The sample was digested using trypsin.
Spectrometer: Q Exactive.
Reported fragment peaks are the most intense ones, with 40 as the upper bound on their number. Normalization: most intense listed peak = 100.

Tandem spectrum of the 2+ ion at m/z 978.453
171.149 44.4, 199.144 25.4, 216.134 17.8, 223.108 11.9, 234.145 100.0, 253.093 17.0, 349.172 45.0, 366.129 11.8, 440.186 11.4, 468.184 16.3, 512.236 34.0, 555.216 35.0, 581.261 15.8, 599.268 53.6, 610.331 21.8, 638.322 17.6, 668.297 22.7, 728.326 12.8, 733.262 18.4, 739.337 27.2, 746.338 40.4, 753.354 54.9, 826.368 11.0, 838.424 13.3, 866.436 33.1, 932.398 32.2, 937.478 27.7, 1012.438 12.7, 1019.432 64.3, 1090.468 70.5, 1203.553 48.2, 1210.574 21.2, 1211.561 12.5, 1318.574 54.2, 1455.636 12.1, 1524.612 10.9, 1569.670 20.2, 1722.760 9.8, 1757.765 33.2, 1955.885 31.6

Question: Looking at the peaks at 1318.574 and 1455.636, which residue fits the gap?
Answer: The gap comes to 137.062. The residue that fits is histidine (H), residue mass 137.059.

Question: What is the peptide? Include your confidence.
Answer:
1. VVSTGGHDLASGEFSYDSK (0.99)

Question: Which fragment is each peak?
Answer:
* 234.145 = y(2)
* 1090.468 = y(10)
* 1019.432 = y(9)
* 753.354 = b(8)
* 1318.574 = y(12)
* 599.268 = y(5)
* 1203.553 = y(11)
* 349.172 = y(3)
* 171.149 = a(2)
* 746.338 = y(6)
* 512.236 = y(4)
* 1757.765 = y(17)
* 866.436 = b(9)
* 932.398 = y(8)
* 937.478 = b(10)
* 199.144 = b(2)
* 610.331 = a(7)
* 1210.574 = b(13)
* 1569.670 = y(15)
* 216.134 = y(2)-H2O
* 638.322 = b(7)
* 253.093 = HD internal
* 581.261 = y(5)-H2O
* 728.326 = y(13)++
* 1455.636 = y(13)
* 366.129 = SYD internal
* 1722.760 = b(17)

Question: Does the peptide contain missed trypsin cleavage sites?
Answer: The peptide contains none.

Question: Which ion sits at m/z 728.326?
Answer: The annotation at m/z 728.326 is y(13)++, which stands for the last 13 residues (HDLASGEFSYDSK), charge 2+.